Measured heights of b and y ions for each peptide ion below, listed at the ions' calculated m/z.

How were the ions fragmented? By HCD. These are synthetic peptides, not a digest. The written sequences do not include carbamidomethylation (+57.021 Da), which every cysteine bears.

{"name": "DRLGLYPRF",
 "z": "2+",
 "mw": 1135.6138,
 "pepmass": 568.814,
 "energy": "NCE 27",
 "msms": [[166.0863, 46, "y1"], [272.1353, 45, "b2"], [385.2194, 11, "b3"], [419.2401, 41, "y3"], [442.2408, 6, "b4"], [486.2747, 144, "b8²⁺"], [511.3007, 999, "y8²⁺"], [555.3250, 22, "b5"], [582.3035, 46, "y4"], [695.3875, 9, "y5"], [718.3882, 100, "b6"], [752.4090, 57, "y6"], [865.4930, 75, "y7"]]}

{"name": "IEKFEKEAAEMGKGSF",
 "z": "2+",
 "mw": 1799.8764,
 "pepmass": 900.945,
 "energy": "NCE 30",
 "msms": [[166.0863, 118, "y1"], [243.1339, 297, "b2"], [253.1183, 43, "y2"], [371.2289, 241, "b3"], [438.2347, 463, "y4"], [495.2562, 726, "y5"], [518.2973, 533, "b4"], [626.2966, 547, "y6"], [647.3399, 467, "b5"], [653.8210, 170, "b11²⁺"], [682.3317, 99, "b12²⁺"], [715.8347, 101, "y13²⁺"], [746.3792, 514, "b13²⁺"], [755.3392, 242, "y7"], [774.8900, 637, "b14²⁺"], [779.8821, 999, "y14²⁺"], [818.4060, 682, "b15²⁺"], [826.3763, 335, "y8"], [844.4034, 308, "y15²⁺"], [897.4135, 409, "y9"], [904.4775, 213, "b7"], [975.5146, 281, "b8"], [1026.4561, 355, "y10"], [1046.5516, 308, "b9"], [1154.5510, 385, "y11"], [1175.5942, 394, "b10"], [1283.5936, 374, "y12"], [1306.6348, 454, "b11"], [1363.6562, 275, "b12"], [1430.6620, 369, "y13"], [1558.7570, 67, "y14"]]}

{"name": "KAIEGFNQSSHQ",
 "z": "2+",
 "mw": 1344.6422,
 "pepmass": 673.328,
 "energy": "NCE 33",
 "msms": [[147.0764, 999, "y1"], [200.1394, 364, "b2"], [284.1353, 670, "y2"], [313.2234, 382, "b3"], [371.1674, 238, "y3"], [442.2660, 232, "b4"], [444.7323, 40, "b8²⁺"], [458.1994, 350, "y4"], [499.2875, 61, "b5"], [573.7623, 46, "y10²⁺"], [600.2938, 399, "b11²⁺"], [646.3559, 127, "b6"], [700.3009, 318, "y6"], [760.3988, 83, "b7"], [847.3693, 179, "y7"], [904.3907, 776, "y8"], [975.4894, 68, "b9"], [1033.4333, 558, "y9"], [1062.5215, 220, "b10"], [1146.5175, 412, "y10"], [1199.5803, 164, "b11"], [1217.5546, 364, "y11"]]}

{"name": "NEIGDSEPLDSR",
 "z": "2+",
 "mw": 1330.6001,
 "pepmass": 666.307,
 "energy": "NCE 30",
 "msms": [[175.1190, 19, "y1"], [244.0928, 714, "b2"], [262.1510, 258, "y2"], [357.1768, 256, "b3"], [377.1779, 27, "y3"], [414.1983, 17, "b4"], [490.2620, 7, "y4"], [529.2253, 16, "b5"], [544.7646, 36, "y10²⁺"], [587.3148, 403, "y5"], [616.2573, 5, "b6"], [716.3574, 68, "y6"], [745.2999, 13, "b7"], [803.3893, 257, "y7"], [918.4163, 137, "y8"], [975.4378, 999, "y9"], [1088.5219, 383, "y10"]]}

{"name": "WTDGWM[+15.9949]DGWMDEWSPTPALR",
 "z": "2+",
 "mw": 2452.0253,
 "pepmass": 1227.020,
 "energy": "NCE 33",
 "msms": [[175.1190, 250, "y1"], [288.1343, 45, "b2"], [288.2030, 137, "y2"], [456.2929, 734, "y4"], [460.1827, 168, "b4"], [557.3406, 84, "y5"], [646.2620, 39, "b5"], [654.3933, 999, "y6"], [741.4254, 984, "y7"], [927.5047, 484, "y8"], [1056.5472, 386, "y9"], [1151.4250, 31, "b9"], [1171.5742, 372, "y10"], [1302.6147, 242, "y11"], [1545.7155, 97, "y13"], [1660.7424, 37, "y14"]]}

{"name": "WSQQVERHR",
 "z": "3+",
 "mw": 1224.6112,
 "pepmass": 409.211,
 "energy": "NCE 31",
 "msms": [[175.1190, 343, "y1"], [312.1779, 50, "y2"], [412.7279, 140, "y6²⁺"], [476.7572, 197, "y7²⁺"], [520.2732, 999, "y8²⁺"]]}

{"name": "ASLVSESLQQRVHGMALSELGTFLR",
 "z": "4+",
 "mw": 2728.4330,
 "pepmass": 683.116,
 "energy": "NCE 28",
 "msms": [[159.0764, 99, "b2"], [175.1190, 67, "y1"], [218.1394, 17, "y3²⁺"], [268.6632, 29, "y4²⁺"], [272.1605, 133, "b3"], [288.2030, 60, "y2"], [297.1739, 18, "y5²⁺"], [353.7159, 49, "y6²⁺"], [371.2289, 91, "b4"], [435.2714, 163, "y3"], [536.3191, 208, "y4"], [553.8138, 20, "y10²⁺"], [593.3406, 999, "y5"], [600.3226, 17, "b11²⁺"], [603.3210, 25, "b17³⁺"], [648.3475, 24, "y17³⁺"], [674.3356, 76, "b7"], [706.4246, 206, "y6"], [715.0529, 31, "y19³⁺"], [718.3862, 40, "b13²⁺"], [758.0671, 28, "y20³⁺"], [787.0778, 285, "y21³⁺"], [787.4196, 439, "b8"], [812.4172, 75, "b15²⁺"], [814.7531, 140, "b23³⁺"], [820.1005, 190, "y22³⁺"], [835.4672, 88, "y7"], [847.9358, 123, "b16²⁺"], [852.4478, 44, "b24³⁺"], [857.7952, 89, "y23³⁺"], [904.4778, 164, "b17²⁺"], [922.4993, 71, "y8"], [947.9938, 111, "b18²⁺"], [1012.5151, 519, "b19²⁺"], [1097.5679, 32, "b21²⁺"], [1106.6205, 37, "y10"]]}

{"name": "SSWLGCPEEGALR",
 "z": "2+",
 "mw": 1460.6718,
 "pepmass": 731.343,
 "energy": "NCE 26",
 "msms": [[175.1190, 124, "y1"], [288.2030, 43, "y2"], [361.1506, 395, "b3"], [416.2616, 86, "y4"], [466.2187, 47, "y8²⁺"], [474.2347, 118, "b4"], [531.2562, 54, "b5"], [545.3042, 64, "y5"], [644.3112, 176, "y11²⁺"], [674.3468, 166, "y6"], [691.2868, 53, "b6"], [771.3995, 792, "y7"], [931.4302, 243, "y8"], [988.4517, 999, "y9"], [1101.5358, 294, "y10"]]}

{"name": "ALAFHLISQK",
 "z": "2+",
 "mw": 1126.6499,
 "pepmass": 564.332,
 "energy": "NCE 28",
 "msms": [[147.1128, 263, "y1"], [185.1284, 638, "b2"], [256.1656, 504, "b3"], [275.1714, 60, "y2"], [362.2034, 511, "y3"], [363.2189, 339, "y6²⁺"], [403.2340, 41, "b4"], [436.7531, 480, "y7²⁺"], [472.2716, 999, "y8²⁺"], [475.2875, 307, "y4"], [528.8137, 439, "y9²⁺"], [540.2929, 246, "b5"], [588.3715, 459, "y5"], [653.3770, 373, "b6"], [725.4304, 773, "y6"], [766.4610, 378, "b7"], [853.4930, 106, "b8"], [872.4988, 552, "y7"], [943.5359, 941, "y8"], [981.5516, 94, "b9"], [1056.6200, 33, "y9"]]}

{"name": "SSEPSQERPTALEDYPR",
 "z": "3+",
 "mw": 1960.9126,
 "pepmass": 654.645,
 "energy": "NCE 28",
 "msms": [[175.0713, 44, "b2"], [175.1190, 33, "y1"], [304.1139, 36, "b3"], [435.2350, 81, "y3"], [550.2543, 19, "b10²⁺"], [550.2620, 19, "y4"], [609.3173, 98, "y10²⁺"], [673.8386, 64, "y11²⁺"], [679.3046, 40, "y5"], [737.8679, 59, "y12²⁺"], [781.3839, 146, "y13²⁺"], [829.9103, 999, "y14²⁺"], [894.4316, 123, "y15²⁺"]]}

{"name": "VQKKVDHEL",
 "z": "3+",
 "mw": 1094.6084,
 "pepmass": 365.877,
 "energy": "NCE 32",
 "msms": [[132.1019, 983, "y1"], [228.1343, 501, "b2"], [261.1445, 103, "y2"], [370.7005, 87, "y6²⁺"], [398.2034, 871, "y3"], [418.2429, 274, "b7²⁺"], [434.7480, 228, "y7²⁺"], [513.2303, 613, "y4"], [612.2988, 626, "y5"], [740.3937, 999, "y6"], [868.4887, 120, "y7"]]}

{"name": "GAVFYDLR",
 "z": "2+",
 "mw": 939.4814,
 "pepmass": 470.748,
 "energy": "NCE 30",
 "msms": [[129.0659, 72, "b2"], [175.1190, 69, "y1"], [228.1343, 189, "b3"], [288.2030, 657, "y2"], [357.1845, 25, "y5²⁺"], [375.2027, 6, "b4"], [403.2299, 115, "y3"], [406.7187, 5, "y6²⁺"], [566.2933, 524, "y4"], [713.3617, 999, "y5"], [812.4301, 164, "y6"]]}

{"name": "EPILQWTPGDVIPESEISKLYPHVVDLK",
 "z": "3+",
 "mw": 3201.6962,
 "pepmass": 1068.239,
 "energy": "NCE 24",
 "msms": [[147.1128, 22, "y1"], [260.1969, 95, "y2"], [340.1867, 62, "b3"], [375.2238, 56, "y3"], [453.2708, 80, "b4"], [581.3293, 149, "b5"], [767.4086, 111, "b6"], [807.4723, 129, "y7"], [868.4564, 142, "b7"], [927.5040, 212, "y16²⁺"], [970.5356, 89, "y8"], [1033.5802, 120, "y18²⁺"], [1060.5492, 82, "b19²⁺"], [1083.6198, 50, "y9"], [1119.6045, 59, "y20²⁺"], [1168.1309, 999, "y21²⁺"], [1218.6547, 493, "y22²⁺"], [1311.6943, 573, "y23²⁺"], [1349.7100, 92, "b12"], [1375.7236, 99, "y24²⁺"], [1432.2656, 53, "y25²⁺"], [1854.0007, 70, "y16"]]}